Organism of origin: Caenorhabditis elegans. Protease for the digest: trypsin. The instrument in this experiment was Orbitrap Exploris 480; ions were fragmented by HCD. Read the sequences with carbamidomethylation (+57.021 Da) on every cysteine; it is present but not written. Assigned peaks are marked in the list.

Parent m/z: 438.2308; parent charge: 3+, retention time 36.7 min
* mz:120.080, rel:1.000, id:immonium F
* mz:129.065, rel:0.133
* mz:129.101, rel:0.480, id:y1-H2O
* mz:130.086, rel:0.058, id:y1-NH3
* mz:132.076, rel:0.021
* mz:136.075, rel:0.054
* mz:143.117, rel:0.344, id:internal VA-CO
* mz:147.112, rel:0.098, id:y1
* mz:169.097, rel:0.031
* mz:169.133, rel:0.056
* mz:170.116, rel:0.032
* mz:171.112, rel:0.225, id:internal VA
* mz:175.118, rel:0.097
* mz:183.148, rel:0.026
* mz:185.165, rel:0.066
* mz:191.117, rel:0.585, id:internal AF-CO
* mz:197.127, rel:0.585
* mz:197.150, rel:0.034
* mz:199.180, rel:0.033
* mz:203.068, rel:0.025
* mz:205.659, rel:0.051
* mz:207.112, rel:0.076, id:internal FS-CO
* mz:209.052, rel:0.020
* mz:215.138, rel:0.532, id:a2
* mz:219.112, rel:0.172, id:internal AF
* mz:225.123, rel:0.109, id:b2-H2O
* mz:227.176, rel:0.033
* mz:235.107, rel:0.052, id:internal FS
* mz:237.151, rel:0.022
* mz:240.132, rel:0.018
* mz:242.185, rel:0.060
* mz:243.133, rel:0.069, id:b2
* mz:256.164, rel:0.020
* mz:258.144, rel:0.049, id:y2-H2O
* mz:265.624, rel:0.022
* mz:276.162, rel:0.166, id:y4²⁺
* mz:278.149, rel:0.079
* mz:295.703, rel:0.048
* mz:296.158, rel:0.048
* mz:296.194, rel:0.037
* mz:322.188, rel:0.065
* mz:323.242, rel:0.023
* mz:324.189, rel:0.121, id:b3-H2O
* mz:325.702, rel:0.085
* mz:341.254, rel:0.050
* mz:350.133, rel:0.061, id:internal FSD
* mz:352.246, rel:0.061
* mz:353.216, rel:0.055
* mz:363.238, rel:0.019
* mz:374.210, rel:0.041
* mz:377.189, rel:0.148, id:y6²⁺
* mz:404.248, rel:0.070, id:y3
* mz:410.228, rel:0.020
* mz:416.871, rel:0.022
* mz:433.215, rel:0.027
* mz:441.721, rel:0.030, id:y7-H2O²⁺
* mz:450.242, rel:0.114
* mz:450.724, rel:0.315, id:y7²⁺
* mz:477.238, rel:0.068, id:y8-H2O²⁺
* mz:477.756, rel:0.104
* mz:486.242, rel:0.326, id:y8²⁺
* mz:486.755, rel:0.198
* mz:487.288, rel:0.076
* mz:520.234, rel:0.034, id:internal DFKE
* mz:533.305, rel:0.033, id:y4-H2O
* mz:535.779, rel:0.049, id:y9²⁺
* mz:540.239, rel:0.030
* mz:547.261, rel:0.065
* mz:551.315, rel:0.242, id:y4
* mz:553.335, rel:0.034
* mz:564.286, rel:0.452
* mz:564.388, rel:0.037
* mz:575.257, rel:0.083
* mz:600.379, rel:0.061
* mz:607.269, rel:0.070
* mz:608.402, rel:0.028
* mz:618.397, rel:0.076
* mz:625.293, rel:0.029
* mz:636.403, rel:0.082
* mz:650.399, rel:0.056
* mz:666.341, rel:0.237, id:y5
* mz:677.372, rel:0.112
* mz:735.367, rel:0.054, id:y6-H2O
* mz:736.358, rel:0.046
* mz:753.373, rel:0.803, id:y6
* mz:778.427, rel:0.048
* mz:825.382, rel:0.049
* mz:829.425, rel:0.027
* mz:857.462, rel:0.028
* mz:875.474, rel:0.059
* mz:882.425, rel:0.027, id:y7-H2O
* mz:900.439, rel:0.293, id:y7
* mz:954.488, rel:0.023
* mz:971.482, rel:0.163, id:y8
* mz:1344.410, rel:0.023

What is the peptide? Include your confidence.
EIVAFSDFKEK, 99%